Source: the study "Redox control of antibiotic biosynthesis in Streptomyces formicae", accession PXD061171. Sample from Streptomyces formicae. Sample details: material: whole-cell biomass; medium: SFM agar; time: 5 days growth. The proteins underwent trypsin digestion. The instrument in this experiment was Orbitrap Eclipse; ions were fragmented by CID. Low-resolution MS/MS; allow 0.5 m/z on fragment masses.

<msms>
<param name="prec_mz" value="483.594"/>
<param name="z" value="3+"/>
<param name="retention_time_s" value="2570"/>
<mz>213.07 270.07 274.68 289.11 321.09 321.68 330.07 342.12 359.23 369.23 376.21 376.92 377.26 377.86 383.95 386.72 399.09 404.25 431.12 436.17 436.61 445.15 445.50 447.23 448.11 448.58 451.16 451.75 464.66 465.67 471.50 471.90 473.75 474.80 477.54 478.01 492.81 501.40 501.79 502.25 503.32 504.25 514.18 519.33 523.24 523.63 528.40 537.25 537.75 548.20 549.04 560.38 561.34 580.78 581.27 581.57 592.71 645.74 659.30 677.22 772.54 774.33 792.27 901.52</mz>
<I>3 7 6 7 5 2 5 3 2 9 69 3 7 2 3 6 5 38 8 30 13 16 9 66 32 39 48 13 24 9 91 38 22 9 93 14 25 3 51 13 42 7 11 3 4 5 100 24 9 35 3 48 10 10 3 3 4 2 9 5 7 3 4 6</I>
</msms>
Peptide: [TMTpro]-VVGPDETASNR
Conf.: near certain
Calculated monoisotopic mass: 1447.7592 Da; Cleavages seen: 9 of 10; Taxon: Streptomyces formicae; Precursor neutral mass: 1447.760 Da; Order taken from the database: N10-R11
Assigned peaks:
528.40	b8-H2O++
477.54	precursor-H2O+++
376.21	y3+
447.23	y4+
501.79	b7++
560.38	b3+
451.16	b6++
503.32	b2+
404.25	b1+
548.20	y5+
436.17	y8-H2O++
492.81	b7-H2O++
537.25	b8++
464.66	y9-H2O++
473.75	y9++
445.15	y8++
514.18	y10-H2O++
561.34	b3+ 13C
580.78	b9++
659.30	y6-H2O+
772.54	b5+
504.25	b2+ 13C
289.11	y2+
386.72	b5++
901.52	b6+
274.68	y5++
677.22	y6+
523.24	y10++
792.27	y7+
774.33	y7-H2O+
549.04	y5+ 13C
359.23	y3-NH3+